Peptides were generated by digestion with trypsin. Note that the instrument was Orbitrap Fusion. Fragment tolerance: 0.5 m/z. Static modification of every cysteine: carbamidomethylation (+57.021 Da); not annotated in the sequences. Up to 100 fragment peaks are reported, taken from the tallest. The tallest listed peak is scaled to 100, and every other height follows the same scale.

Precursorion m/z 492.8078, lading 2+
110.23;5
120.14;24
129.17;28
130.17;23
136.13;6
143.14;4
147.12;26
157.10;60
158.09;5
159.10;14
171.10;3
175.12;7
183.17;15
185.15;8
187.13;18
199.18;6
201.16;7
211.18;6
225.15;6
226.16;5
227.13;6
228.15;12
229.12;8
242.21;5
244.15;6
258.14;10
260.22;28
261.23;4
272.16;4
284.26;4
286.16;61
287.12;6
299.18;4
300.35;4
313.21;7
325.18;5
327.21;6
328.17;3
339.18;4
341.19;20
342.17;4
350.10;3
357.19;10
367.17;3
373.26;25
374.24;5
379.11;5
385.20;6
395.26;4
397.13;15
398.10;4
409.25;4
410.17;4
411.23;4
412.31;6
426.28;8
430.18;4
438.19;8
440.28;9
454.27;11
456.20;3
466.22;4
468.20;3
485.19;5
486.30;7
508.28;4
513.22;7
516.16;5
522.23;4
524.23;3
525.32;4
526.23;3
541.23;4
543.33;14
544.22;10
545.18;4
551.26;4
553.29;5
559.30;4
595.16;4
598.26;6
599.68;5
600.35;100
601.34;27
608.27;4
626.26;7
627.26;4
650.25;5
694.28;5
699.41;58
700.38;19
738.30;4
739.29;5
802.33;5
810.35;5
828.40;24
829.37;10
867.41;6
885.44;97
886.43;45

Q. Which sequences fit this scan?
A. VGEVGGLLLK, firm, 99%

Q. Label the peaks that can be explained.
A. 129.17 a2 or y1-H2O | 147.12 y1 | 157.10 b2 | 258.14 a3 | 260.22 y2 | 286.16 b3 | 357.19 a4 | 367.17 b4-H2O | 373.26 y3 | 374.24 y3+i | 385.20 b4 | 486.30 y4 | 543.33 y5 | 600.35 y6 | 601.34 y6+i | 699.41 y7 | 700.38 y7+i | 828.40 y8 | 829.37 y8+i | 885.44 y9 | 886.43 y9+i

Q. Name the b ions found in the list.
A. b2, b3 and b4.

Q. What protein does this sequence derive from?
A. Hat-trick, isoform D (htk, Q9VWP5, Drosophila melanogaster), residues 2077 to 2086.